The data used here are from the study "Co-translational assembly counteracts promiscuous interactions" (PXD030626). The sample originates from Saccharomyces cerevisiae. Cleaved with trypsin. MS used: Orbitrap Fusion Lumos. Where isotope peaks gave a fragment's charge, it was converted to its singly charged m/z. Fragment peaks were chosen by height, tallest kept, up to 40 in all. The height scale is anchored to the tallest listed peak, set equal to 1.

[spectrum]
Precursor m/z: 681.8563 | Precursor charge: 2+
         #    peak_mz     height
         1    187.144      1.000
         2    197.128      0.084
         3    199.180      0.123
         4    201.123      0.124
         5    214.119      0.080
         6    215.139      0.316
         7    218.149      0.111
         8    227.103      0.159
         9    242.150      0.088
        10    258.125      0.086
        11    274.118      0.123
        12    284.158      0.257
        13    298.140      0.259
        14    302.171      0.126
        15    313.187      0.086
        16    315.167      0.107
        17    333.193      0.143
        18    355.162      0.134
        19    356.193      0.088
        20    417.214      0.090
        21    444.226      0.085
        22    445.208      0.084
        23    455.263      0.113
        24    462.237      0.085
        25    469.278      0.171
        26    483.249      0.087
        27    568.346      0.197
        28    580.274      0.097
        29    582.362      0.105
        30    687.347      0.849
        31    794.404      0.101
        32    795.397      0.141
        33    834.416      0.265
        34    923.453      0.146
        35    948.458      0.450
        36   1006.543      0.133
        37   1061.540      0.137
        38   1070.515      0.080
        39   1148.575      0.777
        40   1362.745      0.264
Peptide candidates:
* TLSLNFPQEWK: 99%
PTMs: none | Molecular formula: C64H95N15O18 | Calculated monoisotopic mass: 1361.6980 Da | Matched intensity: 63% | Cleavages seen: 7 of 10 | From protein: Coatomer subunit gamma (SEC21, P32074) | Position in protein: 403-413 | Protein's organism: Saccharomyces cerevisiae | Precursor neutral mass: 1361.698 Da
What each peak is: 333.19 y2+, 462.24 y3+, 687.35 y5+, 834.42 y6+, 948.46 y7+, 1061.54 y8+, 1148.58 y9+, 215.14 b2+, 302.17 b3+, 444.23 y3-H2O+, 445.21 y3-NH3+, 197.13 b2-H2O+, 284.16 b3-H2O+, 187.14 a2+, 201.12 int LS, 315.17 int SLN, 355.16 int PQE